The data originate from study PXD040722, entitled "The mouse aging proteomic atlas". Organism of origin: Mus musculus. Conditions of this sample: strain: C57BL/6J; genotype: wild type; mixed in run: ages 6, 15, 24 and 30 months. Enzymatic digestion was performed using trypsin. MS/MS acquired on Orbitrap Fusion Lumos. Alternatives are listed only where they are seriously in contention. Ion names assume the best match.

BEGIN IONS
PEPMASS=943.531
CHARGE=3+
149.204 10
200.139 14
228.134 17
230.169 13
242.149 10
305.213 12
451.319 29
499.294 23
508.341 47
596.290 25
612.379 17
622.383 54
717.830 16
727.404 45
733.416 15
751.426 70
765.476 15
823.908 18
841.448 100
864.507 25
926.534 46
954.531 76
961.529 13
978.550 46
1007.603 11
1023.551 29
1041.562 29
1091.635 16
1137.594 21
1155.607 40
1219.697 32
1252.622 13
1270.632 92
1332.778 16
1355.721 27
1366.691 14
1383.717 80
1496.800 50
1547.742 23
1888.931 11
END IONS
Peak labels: y1 451.319, y2 508.341, y3 622.383, y4 751.426, y5 864.507, y6 978.550, y7 1091.635, y9 1219.697, y10 1332.778, b2 499.294, b3 612.379, b4 727.404, b5 841.448, b6 954.531, b7 1041.562, b8 1155.607, b9 1270.632, b10 1383.717, b11 1496.800, y4-H2O 733.416, y6-NH3 961.529, b7-H2O 1023.551, b8-H2O 1137.594, b9-H2O 1252.622, b10-NH3 1366.691, a6 926.534, a10 1355.721, internal-NI-CO 200.139, internal-NI 228.134, internal-IGA 242.149, tag ion 305.213
Peptide call: [TMTpro]-GHLDNISNN[Deamidated]LLIGAINIENGK[TMTpro], 0.95
Chemical formula: C111[13C]14H208N30[15N]4O39
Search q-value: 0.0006
Source protein: Aconitate hydratase, mitochondrial (Aco2, Q99KI0)
Position in protein: 608-628
Observed mass: 2827.571 Da
Order not fixed by the main ion series: G1-H2, G13-A14